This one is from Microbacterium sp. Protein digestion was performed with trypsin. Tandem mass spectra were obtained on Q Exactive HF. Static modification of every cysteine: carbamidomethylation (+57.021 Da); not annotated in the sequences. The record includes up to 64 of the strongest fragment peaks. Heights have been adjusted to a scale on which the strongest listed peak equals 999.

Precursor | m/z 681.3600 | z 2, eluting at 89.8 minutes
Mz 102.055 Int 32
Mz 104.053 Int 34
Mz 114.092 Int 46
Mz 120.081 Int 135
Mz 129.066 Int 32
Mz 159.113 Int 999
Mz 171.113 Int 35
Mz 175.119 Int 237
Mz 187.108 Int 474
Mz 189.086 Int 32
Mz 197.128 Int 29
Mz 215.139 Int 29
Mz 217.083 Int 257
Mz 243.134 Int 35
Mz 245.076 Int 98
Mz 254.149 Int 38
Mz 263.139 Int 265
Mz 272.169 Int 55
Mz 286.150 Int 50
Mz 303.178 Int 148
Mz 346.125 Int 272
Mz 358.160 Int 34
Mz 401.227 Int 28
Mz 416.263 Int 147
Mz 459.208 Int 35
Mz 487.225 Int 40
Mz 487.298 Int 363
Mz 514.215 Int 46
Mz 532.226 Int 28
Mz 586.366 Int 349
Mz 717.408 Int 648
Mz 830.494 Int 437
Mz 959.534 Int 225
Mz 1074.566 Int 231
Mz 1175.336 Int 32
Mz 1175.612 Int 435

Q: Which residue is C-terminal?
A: Arginine (R).

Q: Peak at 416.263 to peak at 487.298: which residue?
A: A difference of 71.035 is observed; it matches alanine (A), residue mass 71.037.

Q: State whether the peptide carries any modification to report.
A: No modification to report.

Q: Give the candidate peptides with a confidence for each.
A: SVTDEIMVALQR (secure, 99%)

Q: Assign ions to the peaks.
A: {"102.06": "imm. E", "104.05": "imm. M", "159.11": "a2", "171.11": "int. VA", "175.12": "y1", "187.11": "b2", "189.09": "int. TD-CO", "215.14": "int. EI-CO", "217.08": "int. TD", "243.13": "int. EI", "245.08": "int. DE", "286.15": "y2-NH3", "303.18": "y2", "346.13": "int. TDE", "358.16": "int. DEI", "416.26": "y3", "459.21": "int. TDEI", "487.30": "y4", "514.22": "b5-H2O", "532.23": "b5", "586.37": "y5", "717.41": "y6", "830.49": "y7", "959.53": "y8", "1074.57": "y9", "1175.61": "y10"}

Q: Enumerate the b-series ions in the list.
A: b2 and b5.

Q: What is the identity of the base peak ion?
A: Peak m/z 159.113 -> a2: the first 2 residues (SV), charge 1+, minus CO.

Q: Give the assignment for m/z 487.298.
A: That's y4 at m/z 487.298, in other words the last 4 residues (ALQR), charge 1+.

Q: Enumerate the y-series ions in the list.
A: y1, y2, y3, y4, y5, y6, y7, y8, y9 and y10.